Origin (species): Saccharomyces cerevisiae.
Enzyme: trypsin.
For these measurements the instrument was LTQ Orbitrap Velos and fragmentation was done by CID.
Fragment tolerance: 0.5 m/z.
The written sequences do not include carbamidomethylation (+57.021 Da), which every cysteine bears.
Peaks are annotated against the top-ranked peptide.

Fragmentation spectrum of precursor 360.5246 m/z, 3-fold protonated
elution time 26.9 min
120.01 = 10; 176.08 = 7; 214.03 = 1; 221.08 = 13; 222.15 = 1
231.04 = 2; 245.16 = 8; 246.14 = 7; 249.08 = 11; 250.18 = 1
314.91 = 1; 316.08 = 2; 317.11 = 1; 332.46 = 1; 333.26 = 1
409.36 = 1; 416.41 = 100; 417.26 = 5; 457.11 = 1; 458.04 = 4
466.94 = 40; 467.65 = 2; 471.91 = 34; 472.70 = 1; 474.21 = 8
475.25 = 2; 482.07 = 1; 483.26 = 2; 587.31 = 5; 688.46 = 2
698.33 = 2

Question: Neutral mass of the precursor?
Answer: 1078.552 Da, obtained as 3 × (m/z − 1.00728).

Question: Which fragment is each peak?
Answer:
416.41  y7++
466.94  y8++
249.08  b2
231.04  b2-H2O
587.31  b5-H2O
221.08  a2
120.01  imm F

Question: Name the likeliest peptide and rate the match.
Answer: FTISRDNAR
Certainty: 0.99
Other candidates: nothing close